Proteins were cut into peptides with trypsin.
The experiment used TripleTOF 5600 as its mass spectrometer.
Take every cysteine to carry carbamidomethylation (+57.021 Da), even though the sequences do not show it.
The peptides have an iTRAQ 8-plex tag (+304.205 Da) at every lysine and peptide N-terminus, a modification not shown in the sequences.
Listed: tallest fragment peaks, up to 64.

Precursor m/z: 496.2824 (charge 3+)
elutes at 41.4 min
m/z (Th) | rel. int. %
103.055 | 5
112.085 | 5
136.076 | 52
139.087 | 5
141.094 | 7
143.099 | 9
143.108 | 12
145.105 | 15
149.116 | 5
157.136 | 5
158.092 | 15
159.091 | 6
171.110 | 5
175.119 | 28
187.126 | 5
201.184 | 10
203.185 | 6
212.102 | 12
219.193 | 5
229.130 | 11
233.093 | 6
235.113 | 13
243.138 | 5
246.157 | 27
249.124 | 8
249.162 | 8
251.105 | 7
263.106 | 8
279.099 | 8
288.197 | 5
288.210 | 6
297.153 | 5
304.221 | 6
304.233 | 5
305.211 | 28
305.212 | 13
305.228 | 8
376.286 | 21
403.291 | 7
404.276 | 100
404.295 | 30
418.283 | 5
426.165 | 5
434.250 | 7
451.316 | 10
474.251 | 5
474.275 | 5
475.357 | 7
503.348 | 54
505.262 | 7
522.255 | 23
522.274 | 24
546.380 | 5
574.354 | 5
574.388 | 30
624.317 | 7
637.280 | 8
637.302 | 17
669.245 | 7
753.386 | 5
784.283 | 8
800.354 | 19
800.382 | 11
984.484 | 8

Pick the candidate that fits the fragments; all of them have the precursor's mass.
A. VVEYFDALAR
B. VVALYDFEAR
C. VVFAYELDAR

The answer is B. Matched ions (b and y): 5 for A, 9 for B and 6 for C.

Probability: 99%
Ions assigned: 175.119: y1 | 246.157: y2 | 522.274: y4 | 637.302: y5 | 800.354: y6 | 984.484: y8 | 404.276: b1 | 503.348: b2 | 574.388: b3 | 158.092: y1-NH3 | 229.130: y2-NH3 | 376.286: a1 | 475.357: a2 | 251.105: internal YD-CO | 279.099: internal YD | 426.165: internal YDF | 136.076: imm. Y | 305.212: tag ion